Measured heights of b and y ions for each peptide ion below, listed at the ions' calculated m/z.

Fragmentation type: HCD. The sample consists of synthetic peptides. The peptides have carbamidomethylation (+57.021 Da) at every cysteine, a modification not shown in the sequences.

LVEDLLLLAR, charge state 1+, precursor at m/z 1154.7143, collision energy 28
{175.12, 21} = y1
{246.16, 4} = y2
{342.20, 4} = b3
{359.24, 5} = y3
{457.23, 7} = b4
{472.32, 4} = y4
{570.31, 15} = b5
{585.41, 3} = y5
{683.40, 25} = b6
{698.49, 100} = y6
{796.48, 25} = b7
{813.52, 22} = y7
{909.57, 8} = b8
{980.60, 5} = b9

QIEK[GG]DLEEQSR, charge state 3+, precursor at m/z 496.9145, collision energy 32
{175.12, 12} = y1
{195.61, 1} = y3^2+
{242.15, 3} = b2
{262.15, 24} = y2
{371.19, 2} = b3
{381.19, 2} = y6^2+
{390.21, 48} = y3
{519.25, 100} = y4
{559.78, 4} = y8^2+
{624.30, 1} = y9^2+
{648.29, 77} = y5
{761.38, 13} = y6
{876.41, 12} = y7

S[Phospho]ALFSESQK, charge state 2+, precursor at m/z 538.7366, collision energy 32
{147.11, 7} = y1
{239.04, 7} = b2
{275.17, 3} = y2
{352.13, 17} = b3
{362.20, 13} = y3
{419.72, 2} = y7^2+
{491.25, 7} = y4
{578.28, 38} = y5
{725.35, 100} = y6
{838.43, 13} = y7
{909.47, 3} = y8

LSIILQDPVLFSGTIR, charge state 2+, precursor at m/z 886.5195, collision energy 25
{175.12, 3} = y1
{201.12, 5} = b2
{288.20, 2} = y2
{314.21, 37} = b3
{427.29, 53} = b4
{446.27, 5} = y4
{533.30, 18} = y5
{540.38, 19} = b5
{616.84, 4} = y11^2+
{668.43, 11} = b6
{673.38, 9} = y12^2+
{680.37, 21} = y6
{729.92, 16} = y13^2+
{783.46, 25} = b7
{786.46, 7} = y14^2+
{793.46, 12} = y7
{829.98, 1} = y15^2+
{979.58, 4} = b9
{989.58, 100} = y9
{1092.67, 4} = b10
{1104.60, 73} = y10
{1232.66, 79} = y11
{1239.73, 3} = b11
{1326.77, 1} = b12
{1345.75, 59} = y12
{1458.83, 11} = y13

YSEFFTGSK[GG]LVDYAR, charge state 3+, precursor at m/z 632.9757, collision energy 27
{175.12, 27} = y1
{251.10, 47} = b2
{380.15, 13} = b3
{409.22, 38} = y3
{489.77, 14} = y7^2+
{524.25, 88} = y4
{533.29, 17} = y8^2+
{561.80, 30} = y9^2+
{612.32, 55} = y10^2+
{623.31, 100} = y5
{685.86, 54} = y11^2+
{736.40, 92} = y6
{759.39, 56} = y12^2+
{823.91, 41} = y13^2+
{867.43, 65} = y14^2+
{1065.57, 26} = y8
{1122.59, 40} = y9
{1223.64, 24} = y10

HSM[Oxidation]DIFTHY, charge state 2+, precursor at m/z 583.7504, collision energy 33
{182.08, 12} = y1
{225.10, 47} = b2
{319.14, 100} = y2
{420.19, 30} = y3
{487.16, 20} = b4
{493.21, 19} = b8^2+
{567.26, 18} = y4
{600.24, 28} = b5
{680.34, 12} = y5
{747.31, 25} = b6
{795.37, 8} = y6
{848.36, 40} = b7
{942.40, 9} = y7
{1029.43, 19} = y8

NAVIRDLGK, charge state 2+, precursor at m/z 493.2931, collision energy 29
{147.11, 26} = y1
{186.09, 55} = b2
{204.13, 32} = y2
{285.16, 35} = b3
{317.22, 51} = y3
{335.19, 1} = b6^2+
{351.22, 3} = y6^2+
{398.24, 1} = b4
{400.75, 32} = y7^2+
{432.25, 5} = y4
{436.27, 38} = y8^2+
{554.34, 5} = b5
{588.35, 21} = y5
{669.37, 60} = b6
{701.43, 100} = y6
{782.45, 23} = b7
{800.50, 99} = y7
{839.47, 28} = b8
{871.54, 14} = y8

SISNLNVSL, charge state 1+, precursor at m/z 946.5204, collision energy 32
{201.12, 73} = b2
{288.16, 13} = b3
{402.20, 51} = b4
{515.28, 100} = b5
{629.33, 25} = b6
{728.39, 64} = b7

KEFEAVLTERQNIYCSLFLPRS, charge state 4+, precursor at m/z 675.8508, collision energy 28
{106.05, 4} = y1
{180.11, 1} = y3^2+
{258.14, 1} = b2
{310.18, 4} = y5^2+
{359.20, 38} = y3
{409.23, 2} = b7^2+
{459.75, 2} = b8^2+
{472.29, 30} = y4
{482.58, 2} = b12^3+
{490.26, 3} = y8^2+
{520.28, 9} = b13^3+
{574.63, 4} = b14^3+
{605.29, 5} = b5
{619.36, 100} = y5
{666.35, 6} = b11^2+
{704.36, 8} = b6
{723.37, 43} = b12^2+
{732.44, 15} = y6
{779.91, 74} = b13^2+
{781.40, 7} = b19^3+
{817.45, 4} = b7
{819.47, 26} = y7
{861.45, 31} = b14^2+
{918.49, 3} = b8
{941.46, 4} = b15^2+
{942.48, 4} = y15^2+
{979.50, 14} = y8
{984.98, 14} = b16^2+
{1041.52, 8} = b17^2+
{1115.05, 3} = b18^2+

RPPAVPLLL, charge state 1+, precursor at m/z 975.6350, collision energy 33
{245.19, 6} = y2
{254.16, 34} = b2
{422.25, 22} = b4
{455.32, 41} = y4
{521.32, 45} = b5
{722.48, 8} = y7
{731.46, 14} = b7
{819.53, 100} = y8
{844.54, 62} = b8

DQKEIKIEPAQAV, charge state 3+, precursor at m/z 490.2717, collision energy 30
{118.09, 100} = y1
{189.12, 83} = y2
{244.09, 33} = b2
{317.18, 2} = y3
{372.19, 7} = b3
{428.25, 2} = y8^2+
{485.27, 4} = y5
{492.77, 37} = b8^2+
{501.23, 19} = b4
{541.30, 23} = b9^2+
{576.82, 68} = b10^2+
{613.36, 3} = y11^2+
{614.31, 33} = y6
{640.85, 41} = b11^2+
{676.36, 19} = b12^2+
{742.41, 4} = b6
{855.49, 4} = y8
{984.54, 11} = b8
{1152.63, 3} = b10